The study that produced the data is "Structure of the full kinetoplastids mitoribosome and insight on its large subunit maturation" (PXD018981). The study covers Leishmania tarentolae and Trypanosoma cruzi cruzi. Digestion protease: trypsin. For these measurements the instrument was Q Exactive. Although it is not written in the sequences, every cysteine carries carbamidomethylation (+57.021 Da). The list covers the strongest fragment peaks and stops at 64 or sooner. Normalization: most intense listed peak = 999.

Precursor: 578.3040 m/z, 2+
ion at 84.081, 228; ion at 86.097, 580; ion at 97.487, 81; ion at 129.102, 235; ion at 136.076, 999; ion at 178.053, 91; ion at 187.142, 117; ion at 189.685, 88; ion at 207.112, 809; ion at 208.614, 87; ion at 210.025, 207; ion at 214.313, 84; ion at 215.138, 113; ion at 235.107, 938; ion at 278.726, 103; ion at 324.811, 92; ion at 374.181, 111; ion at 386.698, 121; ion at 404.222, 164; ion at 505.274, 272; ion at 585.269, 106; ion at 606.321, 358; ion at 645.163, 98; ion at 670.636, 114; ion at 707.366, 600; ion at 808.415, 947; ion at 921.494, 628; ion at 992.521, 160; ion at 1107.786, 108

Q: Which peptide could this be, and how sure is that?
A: YALTTTTGATR
Confidence: 0.99
Alternatives: none in contention

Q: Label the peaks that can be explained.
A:
  86.097 L/I immonium
  136.076 Y immonium
  187.142 internal LT-CO
  207.112 a2
  215.138 internal LT
  235.107 b2
  404.222 y4
  505.274 y5
  606.321 y6
  707.366 y7
  808.415 y8
  921.494 y9
  992.521 y10

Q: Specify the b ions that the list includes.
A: b2.